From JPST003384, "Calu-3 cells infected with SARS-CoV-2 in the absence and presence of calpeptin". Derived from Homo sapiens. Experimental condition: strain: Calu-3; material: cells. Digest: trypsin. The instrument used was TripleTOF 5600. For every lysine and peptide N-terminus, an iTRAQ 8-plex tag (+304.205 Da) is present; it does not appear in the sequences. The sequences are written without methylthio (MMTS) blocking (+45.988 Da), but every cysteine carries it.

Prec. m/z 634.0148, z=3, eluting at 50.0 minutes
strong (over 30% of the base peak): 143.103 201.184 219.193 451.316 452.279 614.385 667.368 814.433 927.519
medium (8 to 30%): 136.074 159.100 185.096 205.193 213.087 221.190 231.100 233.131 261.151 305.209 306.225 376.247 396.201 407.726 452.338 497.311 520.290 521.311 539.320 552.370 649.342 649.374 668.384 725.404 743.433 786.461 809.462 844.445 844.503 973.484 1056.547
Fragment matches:
imm Y: 136.074
intact tag: 305.209
y1: 451.316
b1: 452.279
b2-H2O: 521.311
b2: 539.320
y2: 614.385
b3: 667.368
y3-H2O: 725.404
y3: 743.433
b4: 814.433
b5: 927.519
b6: 1056.547
ID: FSQFLETEYK, secure
Elemental formula: C75[13C]14H134N18[15N]2O25; Precursor error: -0.7 ppm; Cleavages seen: 9 of 9; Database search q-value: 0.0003; Species: Homo sapiens; Residues the ladder does not order: none